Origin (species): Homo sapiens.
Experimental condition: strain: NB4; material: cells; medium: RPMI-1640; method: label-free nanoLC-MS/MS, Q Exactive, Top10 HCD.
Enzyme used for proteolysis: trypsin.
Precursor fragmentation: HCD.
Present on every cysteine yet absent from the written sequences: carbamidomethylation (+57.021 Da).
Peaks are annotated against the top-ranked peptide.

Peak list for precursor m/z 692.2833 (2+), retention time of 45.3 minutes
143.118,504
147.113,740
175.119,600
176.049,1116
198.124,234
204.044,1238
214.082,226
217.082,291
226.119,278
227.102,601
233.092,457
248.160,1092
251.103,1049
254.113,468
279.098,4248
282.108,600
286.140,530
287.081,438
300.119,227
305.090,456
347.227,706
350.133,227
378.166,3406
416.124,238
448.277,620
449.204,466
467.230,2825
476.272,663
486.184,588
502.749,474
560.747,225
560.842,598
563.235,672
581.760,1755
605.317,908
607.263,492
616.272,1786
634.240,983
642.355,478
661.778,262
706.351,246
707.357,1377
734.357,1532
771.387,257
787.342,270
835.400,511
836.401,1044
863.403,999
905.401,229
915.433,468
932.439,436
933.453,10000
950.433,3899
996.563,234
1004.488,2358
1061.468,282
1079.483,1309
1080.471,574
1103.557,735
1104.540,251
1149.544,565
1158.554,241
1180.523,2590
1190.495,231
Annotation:
m/z 147.113: y1
m/z 248.160: y2
m/z 347.227: y3
m/z 476.272: y4
m/z 605.317: y5
m/z 734.357: y6
m/z 863.403: y7
m/z 950.433: y8
m/z 1079.483: y9
m/z 1180.523: y10
m/z 204.044: b1
m/z 305.090: b2
m/z 1061.468: y9-H2O
m/z 581.760: y10-H2O(2+)
m/z 287.081: b2-H2O
m/z 416.124: b3-H2O
m/z 176.049: a1
Matches:
1. [Carbamyl]-CTESEEEEVTK (firm, 99%)
Molecular formula: C53H86N14O27S
Calculated monoisotopic mass: 1382.5508 Da
Precursor mass error: +0.9 ppm
Cleavages seen: 10 of 10
Protein: Ubiquitin carboxyl-terminal hydrolase 14 (USP14, P54578)
Location: 257-267
Organism: Homo sapiens
Measured neutral mass: 1382.552 Da
Order not fixed by the main ion series: none